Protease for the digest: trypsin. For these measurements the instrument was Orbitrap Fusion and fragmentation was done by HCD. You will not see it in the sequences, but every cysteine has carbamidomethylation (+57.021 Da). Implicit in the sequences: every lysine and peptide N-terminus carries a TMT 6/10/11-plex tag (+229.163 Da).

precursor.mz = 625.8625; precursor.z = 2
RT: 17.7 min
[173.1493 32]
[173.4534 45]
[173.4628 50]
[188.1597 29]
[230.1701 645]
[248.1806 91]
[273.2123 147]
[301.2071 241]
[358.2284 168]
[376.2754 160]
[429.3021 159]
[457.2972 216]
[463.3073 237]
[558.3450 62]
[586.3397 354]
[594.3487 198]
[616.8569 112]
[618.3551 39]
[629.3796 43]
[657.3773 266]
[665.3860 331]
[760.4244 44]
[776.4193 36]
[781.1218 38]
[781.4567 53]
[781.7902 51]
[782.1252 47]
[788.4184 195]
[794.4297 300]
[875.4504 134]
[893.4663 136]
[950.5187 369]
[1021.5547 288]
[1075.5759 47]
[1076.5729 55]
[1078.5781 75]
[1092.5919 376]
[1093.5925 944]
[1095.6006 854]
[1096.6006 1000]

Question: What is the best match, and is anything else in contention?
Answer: AGVEAMSK
Certainty: near certain, 99%
Could also be: nothing close

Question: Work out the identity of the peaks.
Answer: y1 at 376.2754; y2 at 463.3073; y3 at 594.3487; y4 at 665.3860; y5 at 794.4297; y7 at 950.5187; b1 at 301.2071; b2 at 358.2284; b3 at 457.2972; b4 at 586.3397; b5 at 657.3773; b6 at 788.4184; b7 at 875.4504; y5-H2O at 776.4193; a1 at 273.2123; a3 at 429.3021; a4 at 558.3450; a5 at 629.3796; a6 at 760.4244; prec-H2O 2+ at 616.8569; tag ion at 230.1701

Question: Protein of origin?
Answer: 2,4-dienoyl-CoA reductase [(3E)-enoyl-CoA-producing], mitochondrial (DECR1, Q16698), residues 215 to 222.

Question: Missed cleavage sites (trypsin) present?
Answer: It has none.

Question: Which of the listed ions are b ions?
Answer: b1, b2, b3, b4, b5, b6 and b7.